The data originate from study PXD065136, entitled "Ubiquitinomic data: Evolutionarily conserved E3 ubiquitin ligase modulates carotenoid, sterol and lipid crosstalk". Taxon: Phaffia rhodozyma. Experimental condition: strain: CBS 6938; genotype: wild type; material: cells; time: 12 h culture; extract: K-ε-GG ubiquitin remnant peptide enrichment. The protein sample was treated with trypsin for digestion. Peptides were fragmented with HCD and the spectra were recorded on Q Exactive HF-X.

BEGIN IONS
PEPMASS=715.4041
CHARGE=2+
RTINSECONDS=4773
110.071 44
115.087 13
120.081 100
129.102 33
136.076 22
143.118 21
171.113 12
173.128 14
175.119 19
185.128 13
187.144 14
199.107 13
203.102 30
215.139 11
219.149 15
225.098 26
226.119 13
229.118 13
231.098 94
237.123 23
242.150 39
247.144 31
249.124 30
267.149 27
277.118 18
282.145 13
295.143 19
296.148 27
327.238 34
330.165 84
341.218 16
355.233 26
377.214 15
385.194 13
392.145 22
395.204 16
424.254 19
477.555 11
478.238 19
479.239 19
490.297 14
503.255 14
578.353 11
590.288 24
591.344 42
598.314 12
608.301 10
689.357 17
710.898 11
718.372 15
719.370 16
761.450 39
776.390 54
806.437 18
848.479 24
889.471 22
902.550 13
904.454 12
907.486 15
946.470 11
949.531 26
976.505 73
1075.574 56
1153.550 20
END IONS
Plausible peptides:
#1 ALGIVSLSVSPSGSR: high, 99%
Mods: none
Calculated mass: 1428.7936 Da
Mass error: +0.0 ppm
Taxon: Phaffia rhodozyma
Observed mass: 1428.794 Da
Termini: one end was not made by the enzyme
Matched peaks: 175.119 = y1 +R; 503.255 = y5; 590.288 = y6 +S; 689.357 = y7 +V; 776.390 = y8 +S; 889.471 = y9 +L; 976.505 = y10 +S; 1075.574 = y11 +V; 185.128 = b2 +AL; 242.150 = b3 +G; 355.233 = b4 +I; 327.238 = a4